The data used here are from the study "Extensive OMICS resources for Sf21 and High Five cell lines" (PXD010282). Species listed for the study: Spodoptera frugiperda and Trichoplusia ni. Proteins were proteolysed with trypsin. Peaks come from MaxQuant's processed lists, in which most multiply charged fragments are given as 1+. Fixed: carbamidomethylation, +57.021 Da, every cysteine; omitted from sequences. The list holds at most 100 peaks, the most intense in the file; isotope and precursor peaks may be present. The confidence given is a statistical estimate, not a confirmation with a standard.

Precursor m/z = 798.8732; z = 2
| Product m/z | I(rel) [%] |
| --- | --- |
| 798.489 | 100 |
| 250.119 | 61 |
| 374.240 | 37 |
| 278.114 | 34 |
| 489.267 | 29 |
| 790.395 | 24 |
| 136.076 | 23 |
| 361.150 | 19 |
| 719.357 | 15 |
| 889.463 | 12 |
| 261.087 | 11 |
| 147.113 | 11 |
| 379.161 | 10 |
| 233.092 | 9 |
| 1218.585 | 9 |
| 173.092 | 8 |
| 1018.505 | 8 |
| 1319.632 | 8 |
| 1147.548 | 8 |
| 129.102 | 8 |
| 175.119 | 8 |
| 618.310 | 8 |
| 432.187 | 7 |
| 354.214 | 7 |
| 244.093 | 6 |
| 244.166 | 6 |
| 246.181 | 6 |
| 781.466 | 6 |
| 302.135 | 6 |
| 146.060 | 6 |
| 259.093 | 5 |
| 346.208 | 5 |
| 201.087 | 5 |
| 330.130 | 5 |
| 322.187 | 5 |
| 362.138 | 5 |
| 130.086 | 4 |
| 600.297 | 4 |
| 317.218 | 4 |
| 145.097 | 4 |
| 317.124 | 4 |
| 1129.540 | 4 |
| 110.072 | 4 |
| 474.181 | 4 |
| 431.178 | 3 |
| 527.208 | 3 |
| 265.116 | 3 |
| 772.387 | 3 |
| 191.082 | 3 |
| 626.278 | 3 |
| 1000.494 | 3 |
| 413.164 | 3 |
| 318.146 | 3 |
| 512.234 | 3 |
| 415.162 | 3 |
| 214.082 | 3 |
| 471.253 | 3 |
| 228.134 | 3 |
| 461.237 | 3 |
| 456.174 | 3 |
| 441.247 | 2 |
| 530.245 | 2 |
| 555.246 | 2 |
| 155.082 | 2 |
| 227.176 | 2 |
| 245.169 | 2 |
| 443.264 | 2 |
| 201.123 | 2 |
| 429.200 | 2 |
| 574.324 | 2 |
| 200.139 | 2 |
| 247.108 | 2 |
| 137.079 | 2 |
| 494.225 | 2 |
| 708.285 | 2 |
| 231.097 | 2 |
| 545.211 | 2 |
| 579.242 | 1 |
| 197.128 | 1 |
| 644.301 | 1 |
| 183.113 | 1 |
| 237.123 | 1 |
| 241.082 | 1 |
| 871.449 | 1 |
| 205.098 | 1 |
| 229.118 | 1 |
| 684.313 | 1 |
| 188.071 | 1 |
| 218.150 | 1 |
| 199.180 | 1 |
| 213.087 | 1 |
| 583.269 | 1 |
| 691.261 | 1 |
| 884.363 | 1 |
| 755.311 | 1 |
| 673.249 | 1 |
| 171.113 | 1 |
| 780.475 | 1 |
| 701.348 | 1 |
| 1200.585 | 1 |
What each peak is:
  147.11 y(1)
  246.18 y(2)
  317.22 y(3)
  374.24 y(4)
  489.27 y(5)
  618.31 y(6)
  719.36 y(7)
  790.40 y(8)
  889.46 y(9)
  1018.51 y(10)
  1147.55 y(11)
  1218.59 y(12)
  1319.63 y(13)
  278.11 b(2)
  379.16 b(3)
  579.24 b(5)
  708.29 b(6)
  129.10 y(1)-H2O
  130.09 y(1)-NH3
  600.30 y(6)-H2O
  701.35 y(7)-H2O
  772.39 y(8)-H2O
  871.45 y(9)-H2O
  1000.49 y(10)-H2O
  1129.54 y(11)-H2O
  1200.59 y(12)-H2O
  261.09 b(2)-NH3
  361.15 b(3)-H2O
  362.14 b(3)-NH3
  432.19 b(4)-H2O
  691.26 b(6)-NH3
  250.12 a(2)
  145.10 int. TA-CO
  155.08 int. TA-H2O
  171.11 int. VA
  173.09 int. TA
  201.09 int. AE
  201.12 int. EV-CO
  213.09 int. TE-H2O
  228.13 int. GAV
  229.12 int. EV
  231.10 int. TE
  237.12 int. YT-CO
  241.08 int. EE-H2O
  244.09 int. N(+0.98)GA
  247.11 int. YT-H2O
  259.09 int. EE
  265.12 int. YT
  302.14 int. TAE
  330.13 int. AEE
  429.20 int. AEEV
  431.18 int. TAEE
  136.08 Y immonium
  137.08 Y immonium isotope
Putative IDs:
1) NYTAEEVATEN(+0.98)GAVK, probability 0.99
Modified residues: deamidation on N11
Elemental formula: C67H105N17O28
Explained intensity: 66%
Bond coverage: 13 of 14
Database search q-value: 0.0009
Taxon: Spodoptera frugiperda
Observed mass: 1595.732 Da
Residues whose order the peaks leave open: N1-Y2